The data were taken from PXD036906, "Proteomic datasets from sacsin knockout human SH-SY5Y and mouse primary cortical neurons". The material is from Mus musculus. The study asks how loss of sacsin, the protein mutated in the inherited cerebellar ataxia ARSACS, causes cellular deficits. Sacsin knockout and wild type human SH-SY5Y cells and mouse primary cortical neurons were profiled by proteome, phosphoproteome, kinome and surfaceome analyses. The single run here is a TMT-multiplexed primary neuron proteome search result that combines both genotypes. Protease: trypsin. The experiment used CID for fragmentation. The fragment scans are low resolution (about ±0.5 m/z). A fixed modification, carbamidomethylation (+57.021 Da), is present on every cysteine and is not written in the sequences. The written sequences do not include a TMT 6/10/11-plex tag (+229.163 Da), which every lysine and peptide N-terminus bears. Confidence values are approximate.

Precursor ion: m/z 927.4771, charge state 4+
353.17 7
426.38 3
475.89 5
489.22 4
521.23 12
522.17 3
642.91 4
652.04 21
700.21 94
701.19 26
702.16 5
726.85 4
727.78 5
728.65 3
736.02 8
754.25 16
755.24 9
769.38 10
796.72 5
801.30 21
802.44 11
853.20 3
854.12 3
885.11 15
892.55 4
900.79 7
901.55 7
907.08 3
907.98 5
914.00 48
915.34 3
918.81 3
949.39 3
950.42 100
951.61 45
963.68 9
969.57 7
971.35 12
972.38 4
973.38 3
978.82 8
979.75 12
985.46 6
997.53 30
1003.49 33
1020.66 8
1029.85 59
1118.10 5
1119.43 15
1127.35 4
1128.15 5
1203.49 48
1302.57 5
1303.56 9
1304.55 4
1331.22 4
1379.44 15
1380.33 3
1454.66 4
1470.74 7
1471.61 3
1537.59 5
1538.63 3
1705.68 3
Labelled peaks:
m/z 950.42: b8+
m/z 700.21: y6+
m/z 1203.49: y24++
m/z 951.61: b8+ iso1
m/z 701.19: y6+ iso1
m/z 652.04: b12++
m/z 801.30: y7+
m/z 754.25: b6+
m/z 1119.43: y22++
m/z 1379.44: y28++
m/z 971.35: y9+
m/z 802.44: y7+ iso1
m/z 755.24: b6+ iso1
m/z 1303.56: b26-H2O++ or b26-NH3++
m/z 736.02: b14++
m/z 1470.74: b14+
m/z 727.78: y14++
m/z 1302.57: b12+
m/z 1118.10: b22-H2O++
m/z 489.22: b3+
m/z 1454.66: y14+
m/z 972.38: y9+ iso1
m/z 1471.61: b14+ iso1
Possible identities:
1. GAMPPAPVPPGTPAPPGPATMMPDGTLGLTPPTTER | fairly high, 90%
Modifications: only the fixed ones
Molecular formula: C161[13C]4H265N40[15N]O49S3
Calculated mass: 3705.8772 Da
Precursor error: +0.6 ppm
Matched intensity: 57%
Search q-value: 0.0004
Neutral mass: 3705.879 Da
Residues whose order the peaks leave open: G1-M3, P4-A6, P7-V8, P9-T12, P13-A14, P15-M22, P23-L27, G28-L29, P31-R36